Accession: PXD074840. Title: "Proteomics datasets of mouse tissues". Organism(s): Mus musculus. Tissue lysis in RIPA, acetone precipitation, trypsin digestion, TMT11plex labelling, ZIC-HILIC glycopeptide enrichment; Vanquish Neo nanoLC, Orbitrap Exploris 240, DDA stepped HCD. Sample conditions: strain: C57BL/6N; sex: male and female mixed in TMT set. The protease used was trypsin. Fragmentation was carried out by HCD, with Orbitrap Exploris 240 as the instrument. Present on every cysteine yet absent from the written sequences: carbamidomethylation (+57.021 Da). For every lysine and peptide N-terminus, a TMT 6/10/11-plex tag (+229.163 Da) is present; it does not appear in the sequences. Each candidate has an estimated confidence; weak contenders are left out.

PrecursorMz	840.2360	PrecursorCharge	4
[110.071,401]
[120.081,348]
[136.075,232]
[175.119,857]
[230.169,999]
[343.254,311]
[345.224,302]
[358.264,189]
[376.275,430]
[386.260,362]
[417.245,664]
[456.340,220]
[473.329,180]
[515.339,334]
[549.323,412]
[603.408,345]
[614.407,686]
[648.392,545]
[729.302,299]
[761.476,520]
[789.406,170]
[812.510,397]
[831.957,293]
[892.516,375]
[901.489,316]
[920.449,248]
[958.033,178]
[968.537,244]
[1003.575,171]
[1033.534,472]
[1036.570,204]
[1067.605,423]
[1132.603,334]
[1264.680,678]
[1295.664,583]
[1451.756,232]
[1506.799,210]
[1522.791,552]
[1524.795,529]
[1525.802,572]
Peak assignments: 175.119 y_1 +R | 345.224 y_3 +AV | 1003.575 y_7 | 343.254 b_1 +I | 456.340 b_2 +I | 603.408 b_3 +F | 901.489 b_12++ | 958.033 b_13++ +L | 120.081 Imm-F | 230.169 cleaved tag
Suggested sequence: IIFPAAEDKDQDLITIIGKEDAVR (confidence 0.90)
PTMs: only the fixed ones | Molecular formula: C143[13C]12H256N33[15N]3O45 | Monoisotopic mass: 3356.9164 Da | Error: -0.4 ppm | Matched intensity: 26% | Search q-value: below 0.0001 | Protein: Vigilin (Hdlbp, Q8VDJ3) | Taxon: Mus musculus | Residues the ladder does not order: P4-D12, I14-I17, G18-D21, A22-V23
Looks chimeric with: GVYVLMSGLDLER, charge 2, m/z 840.96; its peaks: 386.260 b_2 | 417.245 y_3 | 549.323 b_3 | 648.392 b_4 | 761.476 b_5 | 789.406 y_7 | 892.516 b_6 | 920.449 y_8 | 1033.534 y_9 | 1036.570 b_8 | 1132.603 y_10 | 1264.680 b_10 | 1295.664 y_11 | 1506.799 b_12